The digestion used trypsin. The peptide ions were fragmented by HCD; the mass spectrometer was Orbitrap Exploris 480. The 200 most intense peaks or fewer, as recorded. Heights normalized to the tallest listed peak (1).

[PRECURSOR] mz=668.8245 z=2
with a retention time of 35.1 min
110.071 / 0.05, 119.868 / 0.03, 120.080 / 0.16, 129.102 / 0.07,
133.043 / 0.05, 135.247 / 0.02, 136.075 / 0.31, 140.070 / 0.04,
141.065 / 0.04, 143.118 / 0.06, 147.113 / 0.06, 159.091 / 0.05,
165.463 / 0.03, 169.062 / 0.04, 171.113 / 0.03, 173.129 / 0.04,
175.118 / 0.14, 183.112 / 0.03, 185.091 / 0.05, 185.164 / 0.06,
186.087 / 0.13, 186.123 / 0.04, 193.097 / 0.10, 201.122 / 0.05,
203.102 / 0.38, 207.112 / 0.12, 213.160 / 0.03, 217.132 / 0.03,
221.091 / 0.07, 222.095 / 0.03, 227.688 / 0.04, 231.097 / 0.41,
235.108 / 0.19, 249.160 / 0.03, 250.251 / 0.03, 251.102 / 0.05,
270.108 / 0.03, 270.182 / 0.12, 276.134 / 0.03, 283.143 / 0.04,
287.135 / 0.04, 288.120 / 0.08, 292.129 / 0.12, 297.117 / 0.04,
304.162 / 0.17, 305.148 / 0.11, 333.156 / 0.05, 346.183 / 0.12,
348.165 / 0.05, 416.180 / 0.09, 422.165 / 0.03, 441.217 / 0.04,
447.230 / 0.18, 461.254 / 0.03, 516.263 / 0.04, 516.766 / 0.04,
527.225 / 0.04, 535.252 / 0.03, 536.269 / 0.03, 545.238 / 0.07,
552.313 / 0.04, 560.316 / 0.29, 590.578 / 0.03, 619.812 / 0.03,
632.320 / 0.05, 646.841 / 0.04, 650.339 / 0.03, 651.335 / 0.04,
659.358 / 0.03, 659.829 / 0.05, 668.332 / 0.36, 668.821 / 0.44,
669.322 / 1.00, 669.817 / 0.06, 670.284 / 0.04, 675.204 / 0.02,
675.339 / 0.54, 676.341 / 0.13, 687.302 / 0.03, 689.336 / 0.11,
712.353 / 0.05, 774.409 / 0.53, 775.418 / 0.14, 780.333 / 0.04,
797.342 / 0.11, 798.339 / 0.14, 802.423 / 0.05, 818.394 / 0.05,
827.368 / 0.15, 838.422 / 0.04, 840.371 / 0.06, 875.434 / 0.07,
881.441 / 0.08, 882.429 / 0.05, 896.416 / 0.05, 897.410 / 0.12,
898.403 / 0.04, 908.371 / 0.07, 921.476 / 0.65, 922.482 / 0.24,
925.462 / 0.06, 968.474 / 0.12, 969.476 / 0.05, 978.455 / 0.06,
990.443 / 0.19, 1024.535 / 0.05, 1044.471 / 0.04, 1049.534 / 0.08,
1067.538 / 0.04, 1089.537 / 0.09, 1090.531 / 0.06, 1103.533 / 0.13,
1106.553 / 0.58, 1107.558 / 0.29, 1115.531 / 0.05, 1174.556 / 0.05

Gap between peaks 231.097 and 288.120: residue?
The peaks are 57.023 apart, matching glycine (G) with residue mass 57.021.

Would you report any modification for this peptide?
No, none to report.

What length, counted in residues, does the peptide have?
Peptide length = 12 residues.

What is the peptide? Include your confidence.
TEGQFVDLTGNR (99%)

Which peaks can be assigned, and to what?
921.476: y8 | 1106.553: y10 | 675.339: y6 | 774.409: y7 | 231.097: b2 | 203.102: a2 | 560.316: y5 | 1107.558: y10 13C | 922.482: y8 13C | 447.230: y4 | 120.080: imm F | 775.418: y7 13C | 175.118: y1 | 676.341: y6 13C | 186.087: internal-GQ | 346.183: y3 | 1089.537: y10-NH3 | 416.180: b4 | 288.120: b3 | 1049.534: y9 | 545.238: b5-H2O | 1090.531: y10-NH3 13C | 333.156: internal-GQF | 516.263: y9-H2O(2+) | 516.766: y9-H2O(2+) 13C | 270.108: b3-H2O | 276.134: internal-QF

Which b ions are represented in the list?
b2, b3 and b4.

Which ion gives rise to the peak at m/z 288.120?
m/z 288.120 is b3: the first 3 residues (TEG), charge 1+.

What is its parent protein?
Mannose-binding protein C (MBL2, P11226), residues 191 to 202.

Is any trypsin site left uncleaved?
Zero.